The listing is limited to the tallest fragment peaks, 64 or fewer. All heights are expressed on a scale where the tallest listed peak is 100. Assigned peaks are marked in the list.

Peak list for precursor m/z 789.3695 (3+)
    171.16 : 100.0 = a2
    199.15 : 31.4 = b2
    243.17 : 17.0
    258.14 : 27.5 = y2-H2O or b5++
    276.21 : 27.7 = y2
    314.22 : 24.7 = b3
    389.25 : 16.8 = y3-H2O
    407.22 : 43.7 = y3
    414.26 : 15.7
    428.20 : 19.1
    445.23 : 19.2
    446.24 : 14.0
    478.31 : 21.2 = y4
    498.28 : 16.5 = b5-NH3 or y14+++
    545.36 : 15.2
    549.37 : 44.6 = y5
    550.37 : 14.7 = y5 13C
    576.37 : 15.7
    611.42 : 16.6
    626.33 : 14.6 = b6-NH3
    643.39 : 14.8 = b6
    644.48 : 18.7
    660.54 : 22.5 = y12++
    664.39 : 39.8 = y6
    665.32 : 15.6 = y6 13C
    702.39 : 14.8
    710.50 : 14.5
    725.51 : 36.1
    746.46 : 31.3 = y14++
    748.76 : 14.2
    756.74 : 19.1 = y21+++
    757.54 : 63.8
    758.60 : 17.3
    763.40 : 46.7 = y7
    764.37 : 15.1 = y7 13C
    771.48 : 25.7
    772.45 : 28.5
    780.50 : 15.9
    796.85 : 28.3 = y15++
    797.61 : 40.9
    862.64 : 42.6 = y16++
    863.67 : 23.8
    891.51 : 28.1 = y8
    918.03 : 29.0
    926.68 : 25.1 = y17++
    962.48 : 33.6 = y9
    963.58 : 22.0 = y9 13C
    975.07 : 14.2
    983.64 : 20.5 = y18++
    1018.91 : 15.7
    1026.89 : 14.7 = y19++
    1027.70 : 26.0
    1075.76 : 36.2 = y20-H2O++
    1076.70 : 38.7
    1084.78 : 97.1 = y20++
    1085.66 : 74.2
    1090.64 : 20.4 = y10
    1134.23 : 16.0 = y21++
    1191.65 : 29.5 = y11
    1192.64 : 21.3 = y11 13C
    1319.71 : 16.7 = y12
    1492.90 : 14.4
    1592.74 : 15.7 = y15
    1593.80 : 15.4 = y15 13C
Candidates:
- VVDSNQMTGDKTQAQVDAAMEK (0.99)
Chemical formula: C95H160N28O38S2; Calculated monoisotopic mass: 2365.0890 Da; Precursor error: -1.0 ppm; Share of listed intensity explained: 62%; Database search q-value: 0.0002; Observed mass: 2365.087 Da

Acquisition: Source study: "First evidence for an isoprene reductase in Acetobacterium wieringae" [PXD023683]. Experimental condition: organism: enrichment culture (Acetobacterium wieringae and Comamonas sp.); material: cells; medium: H2/bicarbonate minimal medium; treatment: no isoprene; time: 10 days. Protein cleavage by trypsin. Spectra were recorded on Orbitrap Fusion Lumos using HCD fragmentation. The fragment scans are low resolution (about ±0.5 m/z).